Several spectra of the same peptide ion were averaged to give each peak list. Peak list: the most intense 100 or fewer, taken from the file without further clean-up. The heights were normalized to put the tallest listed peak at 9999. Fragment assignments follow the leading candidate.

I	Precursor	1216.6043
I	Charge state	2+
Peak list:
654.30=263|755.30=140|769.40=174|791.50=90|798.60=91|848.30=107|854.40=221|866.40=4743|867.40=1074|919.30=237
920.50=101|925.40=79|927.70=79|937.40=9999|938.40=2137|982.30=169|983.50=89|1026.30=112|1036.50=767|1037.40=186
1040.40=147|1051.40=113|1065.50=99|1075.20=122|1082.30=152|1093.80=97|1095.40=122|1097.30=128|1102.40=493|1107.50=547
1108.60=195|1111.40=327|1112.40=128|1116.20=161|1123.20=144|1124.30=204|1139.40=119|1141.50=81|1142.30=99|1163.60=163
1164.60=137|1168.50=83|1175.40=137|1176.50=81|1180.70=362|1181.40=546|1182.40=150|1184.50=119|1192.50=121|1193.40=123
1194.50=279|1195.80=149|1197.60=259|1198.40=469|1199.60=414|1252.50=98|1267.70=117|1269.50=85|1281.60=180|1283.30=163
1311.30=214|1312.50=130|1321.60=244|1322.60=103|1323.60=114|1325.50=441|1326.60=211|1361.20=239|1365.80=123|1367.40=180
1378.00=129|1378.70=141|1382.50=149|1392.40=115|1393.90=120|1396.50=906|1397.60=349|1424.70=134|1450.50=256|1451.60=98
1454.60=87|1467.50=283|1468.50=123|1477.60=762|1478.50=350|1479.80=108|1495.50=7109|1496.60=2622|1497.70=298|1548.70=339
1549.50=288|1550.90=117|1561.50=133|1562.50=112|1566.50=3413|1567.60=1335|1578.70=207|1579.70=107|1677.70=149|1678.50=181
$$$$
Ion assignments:
y5: 654.30
y7: 866.40
y8: 937.40
y9: 1036.50
y10: 1107.50
y12: 1321.60
y13: 1450.50
y14: 1578.70
b9: 854.40
b11: 1111.40
b13: 1325.50
b14: 1396.50
b15: 1495.50
b16: 1566.50
y8-H2O: 919.30
b15-H2O: 1477.60
b16-H2O: 1548.70
y7 isotope: 867.40
y8 isotope: 938.40
y9 isotope: 1037.40
y10 isotope: 1108.60
b11 isotope: 1112.40
y12 isotope: 1322.60
b13 isotope: 1326.60
b14 isotope: 1397.60
y13 isotope: 1451.60
b15 isotope: 1496.60
b16 isotope: 1567.60
y14 isotope: 1579.70
Best candidate: AIVAGDEVVQEVDAVAPDC(cam)SFLK
Confidence: 0.99
PTMs: carbamidomethylation on C19 | Formula: C106H170N26O37S | Explained intensity: 77% | Bond coverage: 8 of 22 | Order not fixed by the main ion series: A1-V9, V12-D13, P17-D18, C19-K23

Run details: Sample: Rattus norvegicus. The technique used to fragment the peptides was CID. MS2 resolution: low (0.5 m/z tolerance).